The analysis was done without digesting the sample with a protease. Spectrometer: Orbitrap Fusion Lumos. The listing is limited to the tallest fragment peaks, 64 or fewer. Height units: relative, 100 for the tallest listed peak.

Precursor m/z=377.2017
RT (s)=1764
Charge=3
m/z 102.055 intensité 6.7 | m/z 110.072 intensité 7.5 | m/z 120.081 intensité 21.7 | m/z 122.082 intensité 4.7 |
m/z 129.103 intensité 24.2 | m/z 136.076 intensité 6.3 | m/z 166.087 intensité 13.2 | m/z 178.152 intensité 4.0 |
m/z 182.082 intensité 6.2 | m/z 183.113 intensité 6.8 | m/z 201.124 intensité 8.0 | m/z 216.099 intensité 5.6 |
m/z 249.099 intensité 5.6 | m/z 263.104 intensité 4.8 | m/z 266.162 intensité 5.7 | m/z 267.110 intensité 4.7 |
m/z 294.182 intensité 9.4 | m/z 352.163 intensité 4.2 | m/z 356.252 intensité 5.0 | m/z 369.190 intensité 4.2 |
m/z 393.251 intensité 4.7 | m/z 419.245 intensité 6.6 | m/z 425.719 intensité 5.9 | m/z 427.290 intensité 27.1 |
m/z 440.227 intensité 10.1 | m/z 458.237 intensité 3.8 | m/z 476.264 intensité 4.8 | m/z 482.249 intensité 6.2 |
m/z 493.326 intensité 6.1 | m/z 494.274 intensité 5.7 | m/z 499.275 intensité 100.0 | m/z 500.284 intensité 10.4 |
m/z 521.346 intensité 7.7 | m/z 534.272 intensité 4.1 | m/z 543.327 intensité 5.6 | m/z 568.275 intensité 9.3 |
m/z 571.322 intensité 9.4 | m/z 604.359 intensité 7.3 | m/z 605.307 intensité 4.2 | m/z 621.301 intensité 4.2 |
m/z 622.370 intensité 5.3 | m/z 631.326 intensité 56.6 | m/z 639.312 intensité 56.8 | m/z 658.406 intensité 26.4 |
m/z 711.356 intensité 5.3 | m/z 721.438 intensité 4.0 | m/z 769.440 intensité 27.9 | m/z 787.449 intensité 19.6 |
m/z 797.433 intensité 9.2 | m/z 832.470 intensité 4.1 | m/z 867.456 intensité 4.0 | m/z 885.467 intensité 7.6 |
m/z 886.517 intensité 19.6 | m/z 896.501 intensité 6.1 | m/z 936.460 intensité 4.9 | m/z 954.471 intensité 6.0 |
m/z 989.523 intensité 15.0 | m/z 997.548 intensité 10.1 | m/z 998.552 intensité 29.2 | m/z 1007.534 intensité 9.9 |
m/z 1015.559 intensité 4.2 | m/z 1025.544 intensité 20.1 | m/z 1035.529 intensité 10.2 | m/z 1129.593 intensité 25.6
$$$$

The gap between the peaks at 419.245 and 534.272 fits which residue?
The gap is 115.027, which matches aspartate (D), residue mass 115.027.

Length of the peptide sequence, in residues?
9 residues in total.

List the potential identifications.
RRADPDRLM
Posterior probability: 98%

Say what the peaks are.
356.252 (a3) | 369.190 (internal PDR) | 419.245 (y3) | 425.719 (b7-NH3++) | 440.227 (internal RADP) | 482.249 (b4-NH3) | 499.275 (b4) | 534.272 (y4) | 631.326 (y5) | 711.356 (b6) | 867.456 (b7) | 1129.593 (parent)

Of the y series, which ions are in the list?
y3, y4 and y5.

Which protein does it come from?
Junctional cadherin 5-associated protein (JCAD, Q9P266), residues 1252 to 1260.

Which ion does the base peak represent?
The identity of the m/z 499.275 peak is b4: the first 4 residues (RRAD), charge 1+.